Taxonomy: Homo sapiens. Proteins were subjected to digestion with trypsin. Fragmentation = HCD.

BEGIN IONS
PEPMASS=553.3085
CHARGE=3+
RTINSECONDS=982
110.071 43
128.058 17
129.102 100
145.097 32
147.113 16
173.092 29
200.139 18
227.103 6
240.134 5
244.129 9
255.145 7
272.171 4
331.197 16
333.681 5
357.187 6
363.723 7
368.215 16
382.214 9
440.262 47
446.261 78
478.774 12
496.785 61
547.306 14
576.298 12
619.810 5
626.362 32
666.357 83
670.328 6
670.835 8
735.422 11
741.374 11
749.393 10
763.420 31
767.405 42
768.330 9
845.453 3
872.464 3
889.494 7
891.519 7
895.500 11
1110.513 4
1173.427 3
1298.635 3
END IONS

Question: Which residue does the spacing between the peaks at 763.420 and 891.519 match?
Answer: The gap is 128.099, which matches lysine (K), residue mass 128.095.

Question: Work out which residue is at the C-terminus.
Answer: R, arginine.

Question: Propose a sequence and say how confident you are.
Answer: RAEVLGHKTPEPAPR, 99%

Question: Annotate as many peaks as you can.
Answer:
- H immonium, 110.071
- internal PE, 227.103
- y2-NH3, 255.145
- y2, 272.171
- y6²⁺, 333.681
- b3, 357.187
- b7²⁺, 382.214
- y4, 440.262
- b8²⁺, 446.261
- b9²⁺, 496.785
- parent-H2O³⁺, 547.306
- b6, 626.362
- y6, 666.357
- a7, 735.422
- y7-H2O, 749.393
- b7, 763.420
- y7, 767.405
- b8, 891.519
- y8, 895.500

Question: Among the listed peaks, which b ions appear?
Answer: b3, b6, b7, b8 and b9.

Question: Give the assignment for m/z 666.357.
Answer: m/z: 666.357 | Ion: y6 | Description: the last 6 residues (PEPAPR), charge 1+

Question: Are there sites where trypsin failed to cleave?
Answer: The number of missed sites is 2: after R1 and K8.

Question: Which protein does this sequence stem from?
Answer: Septin-9 (SEPTIN9, Q9UHD8), residues 134 to 148.